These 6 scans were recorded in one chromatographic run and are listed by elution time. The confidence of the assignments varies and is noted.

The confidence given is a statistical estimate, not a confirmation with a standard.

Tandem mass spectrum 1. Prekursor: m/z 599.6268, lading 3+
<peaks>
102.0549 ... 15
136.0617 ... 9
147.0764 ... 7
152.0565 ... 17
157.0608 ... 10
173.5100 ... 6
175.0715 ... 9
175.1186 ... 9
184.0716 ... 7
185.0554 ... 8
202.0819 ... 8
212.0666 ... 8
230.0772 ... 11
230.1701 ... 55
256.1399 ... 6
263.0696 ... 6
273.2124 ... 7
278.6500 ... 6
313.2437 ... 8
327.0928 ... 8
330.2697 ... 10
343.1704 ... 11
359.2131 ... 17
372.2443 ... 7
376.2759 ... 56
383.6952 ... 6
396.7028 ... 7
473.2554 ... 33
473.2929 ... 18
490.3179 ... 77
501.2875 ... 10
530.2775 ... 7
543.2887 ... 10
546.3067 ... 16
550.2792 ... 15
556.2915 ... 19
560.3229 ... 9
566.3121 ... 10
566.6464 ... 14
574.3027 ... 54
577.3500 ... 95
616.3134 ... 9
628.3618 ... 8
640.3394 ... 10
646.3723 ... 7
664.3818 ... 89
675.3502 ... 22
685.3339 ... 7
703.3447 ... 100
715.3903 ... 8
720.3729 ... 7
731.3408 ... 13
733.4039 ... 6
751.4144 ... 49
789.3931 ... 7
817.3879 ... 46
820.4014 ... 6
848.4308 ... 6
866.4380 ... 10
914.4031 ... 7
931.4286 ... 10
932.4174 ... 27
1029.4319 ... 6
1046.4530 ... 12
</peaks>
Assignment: [+229.1629]-ENTENNN[+0.9840]SSSNK[+229.1629]
Estimated probability: 75%
Runners-up: [+229.1629]-ENTENN[+0.9840]NSSSNK[+229.1629] 25%
The fragments leave the site open.
Annotated peaks (best match):
<peaks>
102.0549 ... 15 <imm E>
136.0617 ... 9 <?>
147.0764 ... 7 <internal SS-CO>
152.0565 ... 17 <?>
157.0608 ... 10 <internal SS-H2O>
173.5100 ... 6 <?>
175.0715 ... 9 <internal SS>
175.1186 ... 9 <?>
184.0716 ... 7 <internal SN-H2O>
185.0554 ... 8 <?>
202.0819 ... 8 <internal SN>
212.0666 ... 8 <?>
230.0772 ... 11 <internal NN[+0.9840]>
230.1701 ... 55 <tag ion>
256.1399 ... 6 <?>
263.0696 ... 6 <?>
273.2124 ... 7 <?>
278.6500 ... 6 <?>
313.2437 ... 8 <?>
327.0928 ... 8 <?>
330.2697 ... 10 <?>
343.1704 ... 11 <?>
359.2131 ... 17 <b1>
372.2443 ... 7 <?>
376.2759 ... 56 <y1>
383.6952 ... 6 <?>
396.7028 ... 7 <?>
473.2554 ... 33 <b2>
473.2929 ... 18 <y2-NH3>
490.3179 ... 77 <y2>
501.2875 ... 10 <?>
530.2775 ... 7 <?>
543.2887 ... 10 <?>
546.3067 ... 16 <a3>
550.2792 ... 15 <?>
556.2915 ... 19 <b3-H2O>
560.3229 ... 9 <y3-NH3>
566.3121 ... 10 <?>
566.6464 ... 14 <?>
574.3027 ... 54 <b3>
577.3500 ... 95 <y3>
616.3134 ... 9 <?>
628.3618 ... 8 <?>
640.3394 ... 10 <?>
646.3723 ... 7 <y4-H2O>
664.3818 ... 89 <y4>
675.3502 ... 22 <a4>
685.3339 ... 7 <b4-H2O>
703.3447 ... 100 <b4>
715.3903 ... 8 <?>
720.3729 ... 7 <?>
731.3408 ... 13 <?>
733.4039 ... 6 <y5-H2O>
751.4144 ... 49 <y5>
789.3931 ... 7 <a5>
817.3879 ... 46 <b5>
820.4014 ... 6 <?>
848.4308 ... 6 <y6-H2O>
866.4380 ... 10 <y6>
914.4031 ... 7 <b6-NH3>
931.4286 ... 10 <b6>
932.4174 ... 27 <?>
1029.4319 ... 6 <b7-NH3>
1046.4530 ... 12 <b7>
</peaks>

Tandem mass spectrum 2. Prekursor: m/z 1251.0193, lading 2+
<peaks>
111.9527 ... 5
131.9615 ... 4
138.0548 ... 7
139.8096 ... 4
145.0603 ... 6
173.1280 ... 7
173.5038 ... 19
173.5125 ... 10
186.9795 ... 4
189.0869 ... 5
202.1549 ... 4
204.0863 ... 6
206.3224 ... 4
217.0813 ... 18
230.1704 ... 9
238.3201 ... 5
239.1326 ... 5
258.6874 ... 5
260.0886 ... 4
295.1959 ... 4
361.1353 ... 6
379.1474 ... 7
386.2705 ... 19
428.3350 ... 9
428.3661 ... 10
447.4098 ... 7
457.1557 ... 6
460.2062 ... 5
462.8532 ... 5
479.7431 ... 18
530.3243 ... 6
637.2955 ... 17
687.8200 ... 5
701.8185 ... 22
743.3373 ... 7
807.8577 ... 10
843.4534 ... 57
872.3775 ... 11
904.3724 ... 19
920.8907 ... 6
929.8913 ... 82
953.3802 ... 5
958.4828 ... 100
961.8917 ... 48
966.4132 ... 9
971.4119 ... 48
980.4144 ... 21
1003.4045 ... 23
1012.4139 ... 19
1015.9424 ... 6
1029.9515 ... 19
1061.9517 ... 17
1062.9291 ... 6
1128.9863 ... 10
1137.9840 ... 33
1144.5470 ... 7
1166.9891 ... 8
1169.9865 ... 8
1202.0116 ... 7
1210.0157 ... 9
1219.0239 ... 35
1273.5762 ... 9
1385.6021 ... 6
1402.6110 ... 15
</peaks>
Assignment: [+229.1629]-RSGPTDDGEEEM[+15.9949]EEDTVTN[+0.9840]GS
Estimated probability: 90%
Runners-up: none
Error: +0.3 ppm; Explained intensity: 53%; Bonds covered: 12 of 20
Annotated peaks:
<peaks>
111.9527 ... 5 <?>
131.9615 ... 4 <?>
138.0548 ... 7 <?>
139.8096 ... 4 <?>
145.0603 ... 6 <y2-H2O>
173.1280 ... 7 <?>
173.5038 ... 19 <?>
173.5125 ... 10 <?>
186.9795 ... 4 <?>
189.0869 ... 5 <internal TD-CO>
202.1549 ... 4 <?>
204.0863 ... 6 <?>
206.3224 ... 4 <?>
217.0813 ... 18 <internal TD>
230.1704 ... 9 <tag ion>
238.3201 ... 5 <?>
239.1326 ... 5 <?>
258.6874 ... 5 <?>
260.0886 ... 4 <y3-H2O>
295.1959 ... 4 <?>
361.1353 ... 6 <y4-H2O>
379.1474 ... 7 <y4>
386.2705 ... 19 <b1>
428.3350 ... 9 <?>
428.3661 ... 10 <?>
447.4098 ... 7 <?>
457.1557 ... 6 <?>
460.2062 ... 5 <y5-H2O>
462.8532 ... 5 <?>
479.7431 ... 18 <?>
530.3243 ... 6 <b3>
637.2955 ... 17 <b10 2+>
687.8200 ... 5 <?>
701.8185 ... 22 <b11 2+>
743.3373 ... 7 <?>
807.8577 ... 10 <?>
843.4534 ... 57 <b6>
872.3775 ... 11 <?>
904.3724 ... 19 <b14 2+>
920.8907 ... 6 <?>
929.8913 ... 82 <?>
953.3802 ... 5 <b15-NH3 2+>
958.4828 ... 100 <b7>
961.8917 ... 48 <b15 2+>
966.4132 ... 9 <?>
971.4119 ... 48 <?>
980.4144 ... 21 <?>
1003.4045 ... 23 <b16-H2O 2+>
1012.4139 ... 19 <b16 2+>
1015.9424 ... 6 <?>
1029.9515 ... 19 <?>
1061.9517 ... 17 <b17 2+>
1062.9291 ... 6 <?>
1128.9863 ... 10 <?>
1137.9840 ... 33 <?>
1144.5470 ... 7 <b9>
1166.9891 ... 8 <?>
1169.9865 ... 8 <b19 2+>
1202.0116 ... 7 <?>
1210.0157 ... 9 <?>
1219.0239 ... 35 <p-CH4SO 2+>
1273.5762 ... 9 <b10>
1385.6021 ... 6 <b11-NH3>
1402.6110 ... 15 <b11>
</peaks>

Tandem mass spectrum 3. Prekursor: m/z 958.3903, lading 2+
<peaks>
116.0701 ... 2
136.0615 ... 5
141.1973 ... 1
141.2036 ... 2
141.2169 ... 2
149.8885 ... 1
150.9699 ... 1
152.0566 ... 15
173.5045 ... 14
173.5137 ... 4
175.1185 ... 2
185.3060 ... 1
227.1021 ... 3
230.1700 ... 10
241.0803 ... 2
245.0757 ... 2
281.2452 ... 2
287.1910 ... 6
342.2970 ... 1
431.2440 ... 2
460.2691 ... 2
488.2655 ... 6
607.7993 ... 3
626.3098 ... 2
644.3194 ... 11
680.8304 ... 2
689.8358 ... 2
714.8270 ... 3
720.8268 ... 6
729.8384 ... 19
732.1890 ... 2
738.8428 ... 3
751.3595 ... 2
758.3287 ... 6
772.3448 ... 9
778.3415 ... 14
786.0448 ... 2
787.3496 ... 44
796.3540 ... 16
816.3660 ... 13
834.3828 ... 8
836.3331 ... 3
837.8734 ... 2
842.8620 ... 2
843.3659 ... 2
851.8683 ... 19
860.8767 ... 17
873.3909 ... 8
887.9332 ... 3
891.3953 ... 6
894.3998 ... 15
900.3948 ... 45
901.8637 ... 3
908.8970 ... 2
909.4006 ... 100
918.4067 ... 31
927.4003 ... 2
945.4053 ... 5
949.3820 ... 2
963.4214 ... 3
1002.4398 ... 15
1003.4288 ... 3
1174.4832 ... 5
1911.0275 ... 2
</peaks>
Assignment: [+229.1629]-GSGGS[+79.9663]SGDELREDDEP
Estimated probability: 50%
Runners-up: [+229.1629]-GSGGSS[+79.9663]GDELREDDEP 50%
The fragments leave the site open.
Annotated peaks (best match):
<peaks>
116.0701 ... 2 <y1>
136.0615 ... 5 <?>
141.1973 ... 1 <?>
141.2036 ... 2 <?>
141.2169 ... 2 <?>
149.8885 ... 1 <?>
150.9699 ... 1 <?>
152.0566 ... 15 <?>
173.5045 ... 14 <?>
173.5137 ... 4 <?>
175.1185 ... 2 <?>
185.3060 ... 1 <?>
227.1021 ... 3 <y2-H2O>
230.1700 ... 10 <tag ion>
241.0803 ... 2 <?>
245.0757 ... 2 <internal DE>
281.2452 ... 2 <?>
287.1910 ... 6 <b1>
342.2970 ... 1 <?>
431.2440 ... 2 <b3>
460.2691 ... 2 <a4>
488.2655 ... 6 <b4>
607.7993 ... 3 <b11-H3PO4 2+>
626.3098 ... 2 <?>
644.3194 ... 11 <b6-H3PO4>
680.8304 ... 2 <?>
689.8358 ... 2 <?>
714.8270 ... 3 <?>
720.8268 ... 6 <?>
729.8384 ... 19 <b13-H3PO4 2+>
732.1890 ... 2 <?>
738.8428 ... 3 <?>
751.3595 ... 2 <?>
758.3287 ... 6 <?>
772.3448 ... 9 <?>
778.3415 ... 14 <?>
786.0448 ... 2 <?>
787.3496 ... 44 <b14-H3PO4 2+>
796.3540 ... 16 <?>
816.3660 ... 13 <b8-H3PO4>
834.3828 ... 8 <?>
836.3331 ... 3 <b14 2+>
837.8734 ... 2 <?>
842.8620 ... 2 <?>
843.3659 ... 2 <?>
851.8683 ... 19 <b15-H3PO4 2+>
860.8767 ... 17 <?>
873.3909 ... 8 <y7>
887.9332 ... 3 <?>
891.3953 ... 6 <?>
894.3998 ... 15 <?>
900.3948 ... 45 <?>
901.8637 ... 3 <?>
908.8970 ... 2 <?>
909.4006 ... 100 <p-H3PO4 2+>
918.4067 ... 31 <?>
927.4003 ... 2 <?>
945.4053 ... 5 <b9-H3PO4>
949.3820 ... 2 <p-H2O 2+>
963.4214 ... 3 <?>
1002.4398 ... 15 <y8>
1003.4288 ... 3 <?>
1174.4832 ... 5 <y10>
1911.0275 ... 2 <?>
</peaks>

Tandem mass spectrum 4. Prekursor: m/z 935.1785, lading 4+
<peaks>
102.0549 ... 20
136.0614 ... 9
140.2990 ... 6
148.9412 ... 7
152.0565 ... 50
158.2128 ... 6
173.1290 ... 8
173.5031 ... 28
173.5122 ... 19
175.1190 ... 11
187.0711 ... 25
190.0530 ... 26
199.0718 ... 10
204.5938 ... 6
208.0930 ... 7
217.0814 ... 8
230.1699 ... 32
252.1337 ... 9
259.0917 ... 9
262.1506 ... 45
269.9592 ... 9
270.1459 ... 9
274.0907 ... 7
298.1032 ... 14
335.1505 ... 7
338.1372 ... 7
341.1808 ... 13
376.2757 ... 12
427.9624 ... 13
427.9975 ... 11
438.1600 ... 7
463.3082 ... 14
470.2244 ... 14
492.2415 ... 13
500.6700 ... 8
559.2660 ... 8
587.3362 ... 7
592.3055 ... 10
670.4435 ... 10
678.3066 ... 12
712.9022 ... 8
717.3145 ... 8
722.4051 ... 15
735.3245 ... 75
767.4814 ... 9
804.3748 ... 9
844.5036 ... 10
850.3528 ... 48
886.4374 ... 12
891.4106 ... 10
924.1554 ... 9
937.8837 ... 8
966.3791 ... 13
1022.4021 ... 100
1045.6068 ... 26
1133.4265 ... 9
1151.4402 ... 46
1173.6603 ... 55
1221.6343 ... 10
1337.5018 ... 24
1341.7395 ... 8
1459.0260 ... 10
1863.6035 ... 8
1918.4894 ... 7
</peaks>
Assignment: LSESSALK[+229.1629]QPATPTAAESSEGEGEEGDDGGETESR
Estimated probability: 90%
Runners-up: none
Error: -0.7 ppm; Explained intensity: 61%; Bonds covered: 12 of 34
Annotated peaks:
<peaks>
102.0549 ... 20 <imm E>
136.0614 ... 9 <?>
140.2990 ... 6 <?>
148.9412 ... 7 <?>
152.0565 ... 50 <?>
158.2128 ... 6 <?>
173.1290 ... 8 <a2>
173.5031 ... 28 <?>
173.5122 ... 19 <?>
175.1190 ... 11 <y1>
187.0711 ... 25 <internal EG>
190.0530 ... 26 <?>
199.0718 ... 10 <internal SE-H2O>
204.5938 ... 6 <?>
208.0930 ... 7 <?>
217.0814 ... 8 <internal SE>
230.1699 ... 32 <tag ion>
252.1337 ... 9 <internal PAT-H2O>
259.0917 ... 9 <internal EE>
262.1506 ... 45 <y2>
269.9592 ... 9 <?>
270.1459 ... 9 <internal PAT>
274.0907 ... 7 <?>
298.1032 ... 14 <?>
335.1505 ... 7 <?>
338.1372 ... 7 <?>
341.1808 ... 13 <internal PTAA>
376.2757 ... 12 <?>
427.9624 ... 13 <?>
427.9975 ... 11 <?>
438.1600 ... 7 <?>
463.3082 ... 14 <?>
470.2244 ... 14 <internal PTAAE>
492.2415 ... 13 <y4>
500.6700 ... 8 <?>
559.2660 ... 8 <?>
587.3362 ... 7 <b9 2+>
592.3055 ... 10 <?>
670.4435 ... 10 <internal ALK[+229.1629]Q>
678.3066 ... 12 <y6>
712.9022 ... 8 <b12-H2O 2+>
717.3145 ... 8 <y7-H2O>
722.4051 ... 15 <?>
735.3245 ... 75 <y7>
767.4814 ... 9 <?>
804.3748 ... 9 <?>
844.5036 ... 10 <?>
850.3528 ... 48 <y8>
886.4374 ... 12 <?>
891.4106 ... 10 <?>
924.1554 ... 9 <?>
937.8837 ... 8 <?>
966.3791 ... 13 <?>
1022.4021 ... 100 <y10>
1045.6068 ... 26 <b8>
1133.4265 ... 9 <y11-H2O>
1151.4402 ... 46 <y11>
1173.6603 ... 55 <b9>
1221.6343 ... 10 <?>
1337.5018 ... 24 <y13>
1341.7395 ... 8 <b11>
1459.0260 ... 10 <?>
1863.6035 ... 8 <?>
1918.4894 ... 7 <?>
</peaks>

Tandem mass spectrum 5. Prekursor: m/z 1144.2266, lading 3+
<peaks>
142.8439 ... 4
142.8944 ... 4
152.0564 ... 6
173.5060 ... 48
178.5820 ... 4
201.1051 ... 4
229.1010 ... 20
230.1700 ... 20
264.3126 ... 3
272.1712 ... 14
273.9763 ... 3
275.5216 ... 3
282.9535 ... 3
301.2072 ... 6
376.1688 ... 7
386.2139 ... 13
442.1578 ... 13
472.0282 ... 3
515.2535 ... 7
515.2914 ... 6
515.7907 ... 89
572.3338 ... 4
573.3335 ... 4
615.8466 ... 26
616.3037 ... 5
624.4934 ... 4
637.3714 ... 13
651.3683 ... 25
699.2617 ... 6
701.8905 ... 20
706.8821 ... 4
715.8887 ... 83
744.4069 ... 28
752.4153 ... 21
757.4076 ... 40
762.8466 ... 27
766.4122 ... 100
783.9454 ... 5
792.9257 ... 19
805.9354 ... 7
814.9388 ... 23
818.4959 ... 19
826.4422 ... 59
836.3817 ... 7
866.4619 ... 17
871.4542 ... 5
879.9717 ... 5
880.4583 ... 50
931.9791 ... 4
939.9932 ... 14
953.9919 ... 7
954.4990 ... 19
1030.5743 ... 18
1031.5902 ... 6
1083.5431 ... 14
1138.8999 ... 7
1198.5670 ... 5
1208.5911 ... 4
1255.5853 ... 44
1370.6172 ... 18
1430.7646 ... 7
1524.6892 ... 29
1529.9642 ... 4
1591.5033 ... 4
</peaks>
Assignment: [+229.1629]-AC[+57.0215]K[+229.1629]PDLSAETPMFPGN[+0.9840]GDEQPLTENPR
Estimated probability: 90%
Runners-up: none
Error: -0.2 ppm; Explained intensity: 75%; Bonds covered: 21 of 26
Annotated peaks:
<peaks>
142.8439 ... 4 <?>
142.8944 ... 4 <?>
152.0564 ... 6 <?>
173.5060 ... 48 <?>
178.5820 ... 4 <?>
201.1051 ... 4 <internal PM-CO>
229.1010 ... 20 <internal PM>
230.1700 ... 20 <tag ion>
264.3126 ... 3 <?>
272.1712 ... 14 <y2>
273.9763 ... 3 <?>
275.5216 ... 3 <?>
282.9535 ... 3 <?>
301.2072 ... 6 <b1>
376.1688 ... 7 <internal PMF>
386.2139 ... 13 <y3>
442.1578 ... 13 <internal PGN[+0.9840]GD>
472.0282 ... 3 <?>
515.2535 ... 7 <y4>
515.2914 ... 6 <?>
515.7907 ... 89 <b5 2+>
572.3338 ... 4 <b6 2+>
573.3335 ... 4 <?>
615.8466 ... 26 <b7 2+>
616.3037 ... 5 <y5>
624.4934 ... 4 <?>
637.3714 ... 13 <?>
651.3683 ... 25 <b8 2+>
699.2617 ... 6 <?>
701.8905 ... 20 <?>
706.8821 ... 4 <b9-H2O 2+>
715.8887 ... 83 <b9 2+>
744.4069 ... 28 <?>
752.4153 ... 21 <?>
757.4076 ... 40 <b10-H2O 2+>
762.8466 ... 27 <y14 2+>
766.4122 ... 100 <b10 2+>
783.9454 ... 5 <?>
792.9257 ... 19 <?>
805.9354 ... 7 <b11-H2O 2+>
814.9388 ... 23 <b11 2+>
818.4959 ... 19 <b3>
826.4422 ... 59 <y7>
836.3817 ... 7 <y15 2+>
866.4619 ... 17 <?>
871.4542 ... 5 <b12-H2O 2+>
879.9717 ... 5 <?>
880.4583 ... 50 <b12 2+>
931.9791 ... 4 <?>
939.9932 ... 14 <?>
953.9919 ... 7 <b13 2+>
954.4990 ... 19 <y8>
1030.5743 ... 18 <b5>
1031.5902 ... 6 <?>
1083.5431 ... 14 <y9>
1138.8999 ... 7 <?>
1198.5670 ... 5 <y10>
1208.5911 ... 4 <?>
1255.5853 ... 44 <y11>
1370.6172 ... 18 <y12>
1430.7646 ... 7 <b9>
1524.6892 ... 29 <y14>
1529.9642 ... 4 <?>
1591.5033 ... 4 <?>
</peaks>

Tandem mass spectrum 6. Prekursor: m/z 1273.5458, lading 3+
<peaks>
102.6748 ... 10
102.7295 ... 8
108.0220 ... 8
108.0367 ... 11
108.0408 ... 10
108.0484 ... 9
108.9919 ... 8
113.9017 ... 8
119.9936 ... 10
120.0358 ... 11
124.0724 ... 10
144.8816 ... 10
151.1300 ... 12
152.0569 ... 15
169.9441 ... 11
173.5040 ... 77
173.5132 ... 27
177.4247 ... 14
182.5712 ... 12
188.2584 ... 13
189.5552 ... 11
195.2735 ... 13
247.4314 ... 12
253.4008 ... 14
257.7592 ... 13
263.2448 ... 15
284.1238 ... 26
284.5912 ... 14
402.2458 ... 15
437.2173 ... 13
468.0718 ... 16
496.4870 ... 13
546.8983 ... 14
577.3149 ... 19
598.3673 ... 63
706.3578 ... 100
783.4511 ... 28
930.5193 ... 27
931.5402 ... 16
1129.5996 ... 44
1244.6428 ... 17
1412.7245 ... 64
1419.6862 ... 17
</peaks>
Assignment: [+229.1629]-FAEEPM[+15.9949]QS[+79.9663]DSEDGEEEEAAPADAGAFNAPVINR
Estimated probability: 50%
Runners-up: [+229.1629]-FAEEPM[+15.9949]QSDS[+79.9663]EDGEEEEAAPADAGAFNAPVINR 35%; [+229.1629]-FAEEP[+15.9949]MQS[+79.9663]DSEDGEEEEAAPADAGAFNAPVINR 5%
The fragments leave the site open.
Annotated peaks (best match):
<peaks>
102.6748 ... 10 <?>
102.7295 ... 8 <?>
108.0220 ... 8 <?>
108.0367 ... 11 <?>
108.0408 ... 10 <?>
108.0484 ... 9 <?>
108.9919 ... 8 <?>
113.9017 ... 8 <?>
119.9936 ... 10 <?>
120.0358 ... 11 <?>
124.0724 ... 10 <?>
144.8816 ... 10 <?>
151.1300 ... 12 <?>
152.0569 ... 15 <?>
169.9441 ... 11 <?>
173.5040 ... 77 <?>
173.5132 ... 27 <?>
177.4247 ... 14 <?>
182.5712 ... 12 <?>
188.2584 ... 13 <?>
189.5552 ... 11 <?>
195.2735 ... 13 <?>
247.4314 ... 12 <?>
253.4008 ... 14 <?>
257.7592 ... 13 <?>
263.2448 ... 15 <?>
284.1238 ... 26 <internal PAD>
284.5912 ... 14 <?>
402.2458 ... 15 <y3>
437.2173 ... 13 <?>
468.0718 ... 16 <?>
496.4870 ... 13 <?>
546.8983 ... 14 <?>
577.3149 ... 19 <b3>
598.3673 ... 63 <y5>
706.3578 ... 100 <b4>
783.4511 ... 28 <y7>
930.5193 ... 27 <y8>
931.5402 ... 16 <?>
1129.5996 ... 44 <y11>
1244.6428 ... 17 <y12>
1412.7245 ... 64 <y14>
1419.6862 ... 17 <?>
</peaks>

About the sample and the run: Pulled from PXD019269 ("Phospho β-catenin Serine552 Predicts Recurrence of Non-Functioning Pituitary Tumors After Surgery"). The origin of the sample is Homo sapiens. Phosphoproteomic comparison of non-functioning pituitary neuroendocrine tumours grouped as non-invasive/non-recurrent, invasive and recurrent, aiming to find phosphorylation markers of recurrence after surgery. Tumour lysates were pooled per subgroup, TMT 4-plex labelled, combined, fractionated into 12 fractions and each fraction run in duplicate. SDS lysis of frozen tumour tissue, pooling per subgroup, trypsin digestion, TMT 4-plex labelling, basic pH RP fractionation into 12 fractions, TiO2 phosphopeptide enrichment; nanoLC-MS/MS on Orbitrap Fusion/Velos, HCD, data-dependent. The protease here was trypsin. MS/MS fragmentation: HCD.